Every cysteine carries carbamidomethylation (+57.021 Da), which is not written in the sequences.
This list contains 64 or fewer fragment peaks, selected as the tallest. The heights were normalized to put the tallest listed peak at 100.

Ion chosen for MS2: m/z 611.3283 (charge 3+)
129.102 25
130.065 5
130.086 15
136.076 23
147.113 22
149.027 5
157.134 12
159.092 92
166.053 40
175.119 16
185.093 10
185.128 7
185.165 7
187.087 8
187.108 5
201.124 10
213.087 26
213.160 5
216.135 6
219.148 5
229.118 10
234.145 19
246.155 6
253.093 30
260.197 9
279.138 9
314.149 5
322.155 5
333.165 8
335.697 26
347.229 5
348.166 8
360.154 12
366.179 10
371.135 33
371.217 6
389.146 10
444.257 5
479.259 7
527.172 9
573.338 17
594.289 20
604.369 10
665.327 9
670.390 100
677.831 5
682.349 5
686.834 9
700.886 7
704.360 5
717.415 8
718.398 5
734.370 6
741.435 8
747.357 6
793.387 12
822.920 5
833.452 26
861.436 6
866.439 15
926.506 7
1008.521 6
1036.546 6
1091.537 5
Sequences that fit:
#1 HDLLDAQINAHGSLLSK 99%
Mods: none | Chemical formula: C79H130N24O26 | Monoisotopic mass: 1830.9588 Da | Matched intensity: 27% | Cleavages seen: 13 of 16 | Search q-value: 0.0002 | Source protein: Spectrin beta chain (sma-1, G5EFW3) | Residues: 671-687 | Species: Caenorhabditis elegans | Observed mass: 1830.963 Da | Order not fixed by the main ion series: H1-D2, N9-A10, G12-S13
Ions assigned:
129.102 → y1-H2O+
130.086 → y1-NH3+
147.113 → y1+
216.135 → y2-H2O+
234.145 → y2+
253.093 → b2+
333.165 → b6++
347.229 → y3+
348.166 → b3-H2O+
366.179 → b3+
371.217 → y7++
479.259 → b4+
594.289 → b5+
604.369 → y6+
665.327 → b6+
677.831 → b13-H2O++
686.834 → b13++
734.370 → b14-H2O++
793.387 → b7+
926.506 → y9+

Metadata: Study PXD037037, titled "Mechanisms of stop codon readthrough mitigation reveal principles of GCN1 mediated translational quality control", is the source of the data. The study's record names Caenorhabditis elegans and Homo sapiens. The digest was prepared with trypsin. Note that the data were acquired on Q Exactive HF with HCD fragmentation.